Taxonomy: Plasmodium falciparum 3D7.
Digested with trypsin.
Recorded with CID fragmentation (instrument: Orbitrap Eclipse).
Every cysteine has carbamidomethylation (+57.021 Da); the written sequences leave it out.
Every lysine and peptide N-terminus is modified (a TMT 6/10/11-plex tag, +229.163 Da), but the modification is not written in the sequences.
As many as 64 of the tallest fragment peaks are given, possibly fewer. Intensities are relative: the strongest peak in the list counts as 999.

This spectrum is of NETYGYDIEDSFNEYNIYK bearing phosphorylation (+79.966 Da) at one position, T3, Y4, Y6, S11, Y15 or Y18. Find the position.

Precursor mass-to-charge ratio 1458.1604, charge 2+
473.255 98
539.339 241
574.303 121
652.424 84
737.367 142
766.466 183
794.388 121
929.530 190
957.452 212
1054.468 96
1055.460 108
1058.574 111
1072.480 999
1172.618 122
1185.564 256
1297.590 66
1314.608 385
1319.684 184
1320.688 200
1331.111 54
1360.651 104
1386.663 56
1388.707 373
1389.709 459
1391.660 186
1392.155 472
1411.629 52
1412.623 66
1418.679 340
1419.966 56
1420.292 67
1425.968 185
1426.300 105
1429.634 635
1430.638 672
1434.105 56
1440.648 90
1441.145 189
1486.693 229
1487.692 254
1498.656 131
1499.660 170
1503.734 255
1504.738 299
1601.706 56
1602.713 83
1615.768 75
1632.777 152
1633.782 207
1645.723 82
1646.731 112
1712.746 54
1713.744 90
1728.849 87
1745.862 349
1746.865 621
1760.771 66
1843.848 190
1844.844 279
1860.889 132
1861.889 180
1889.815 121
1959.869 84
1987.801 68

The ions y5 at 929.530, y7 at 1172.618 and y8 at 1319.684 fit S11 and not Y15. When tested against b7 at 1072.480, b9 at 1314.608 and b10 at 1429.634, the placement at S11 holds and the placement at Y6 does not. For b7 at 1072.480, b9 at 1314.608 and b10 at 1429.634, S11 gives a match and placement on Y4 gives none. The location is S11: NETYGYDIEDS[Phospho]FNEYNIYK.

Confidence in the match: 0.99
Interpreted peaks: b7 (1072.480), b10 M+1 (1430.638), b10 (1429.634), y12-H3PO4 M+1 (1746.865), y9-H3PO4 M+1 (1389.709), b9 (1314.608), y9-H3PO4 (1388.707), y12-H3PO4 (1745.862), y10-H3PO4 M+1 (1504.738), y12 M+1 (1844.844), b8 (1185.564), y10-H3PO4 (1503.734), y9 M+1 (1487.692), y2 (539.339), y9 (1486.693), b6 (957.452), y11-H3PO4 M+1 (1633.782), y8 M+1 (1320.688), y5 (929.530), y12 (1843.848), y8 (1319.684), y4 (766.466), y13-H3PO4 M+1 (1861.889), b11-H3PO4 M+1 (1499.660), y11-H3PO4 (1632.777), b4 (737.367), y13-H3PO4 (1860.889), b11-H3PO4 (1498.656), y7 (1172.618), b5 (794.388), b3 (574.303), b12-H3PO4 M+1 (1646.731), y6 (1058.574), b7-NH3 (1055.460), b2 (473.255), b7-H2O (1054.468), y11-H2O M+1 (1713.744), y3 (652.424), y10 M+1 (1602.713), b12-H3PO4 (1645.723), b9-NH3 (1297.590), b10-H2O M+1 (1412.623), y10 (1601.706), y11-H2O (1712.746), b10-H2O (1411.629)